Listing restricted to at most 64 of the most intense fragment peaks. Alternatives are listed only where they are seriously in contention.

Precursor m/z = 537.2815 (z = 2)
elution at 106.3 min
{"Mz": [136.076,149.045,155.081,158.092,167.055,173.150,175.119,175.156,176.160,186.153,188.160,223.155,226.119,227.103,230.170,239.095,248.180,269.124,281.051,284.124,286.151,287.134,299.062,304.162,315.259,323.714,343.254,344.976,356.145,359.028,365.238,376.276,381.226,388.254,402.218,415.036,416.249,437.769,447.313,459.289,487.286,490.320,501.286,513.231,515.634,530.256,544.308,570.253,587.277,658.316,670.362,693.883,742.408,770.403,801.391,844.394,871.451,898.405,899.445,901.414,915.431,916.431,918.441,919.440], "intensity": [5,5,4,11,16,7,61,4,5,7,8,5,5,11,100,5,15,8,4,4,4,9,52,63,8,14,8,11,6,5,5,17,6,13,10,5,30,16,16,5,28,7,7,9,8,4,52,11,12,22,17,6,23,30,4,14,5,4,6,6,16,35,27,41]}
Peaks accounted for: 175.119 = y1; 304.162 = y2; 530.256 = y4; 587.277 = y5; 658.316 = y6; 416.249 = b1; 487.286 = b2; 544.308 = b3; 770.403 = b5; 899.445 = b6; 158.092 = y1-17; 286.151 = y2-18; 287.134 = y2-17; 513.231 = y4-17; 570.253 = y5-17; 388.254 = a1; 459.289 = a2; 742.408 = a5; 871.451 = a6; 226.119 = int. AGP; 284.124 = int. GPE; 356.145 = int. PEE; 230.170 = whole tag
Top candidate: (tmt)-WAGPEER
ID confidence: almost certain
Elemental formula: C45[13C]4H73N12[15N]O14
Precursor error: -1.9 ppm
Matched intensity: 52%
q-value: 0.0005
Source protein: GTPase IMAP family member 1 (GIMAP1, Q8WWP7)
Position in protein: 233-239
Neutral mass: 1072.548 Da
Residues whose order the peaks leave open: P4-E5

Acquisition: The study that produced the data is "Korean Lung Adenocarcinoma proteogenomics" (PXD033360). Taxonomy: Homo sapiens. Experimental condition: material: lung tissue; clinical group: never-smoker lung adenocarcinoma without EGFR or ALK alteration; extract: tryptic peptides, high-pH reversed-phase fraction, global proteome; fraction: 8. The digesting enzyme was trypsin. The instrument was Q Exactive, and the fragmentation method was HCD.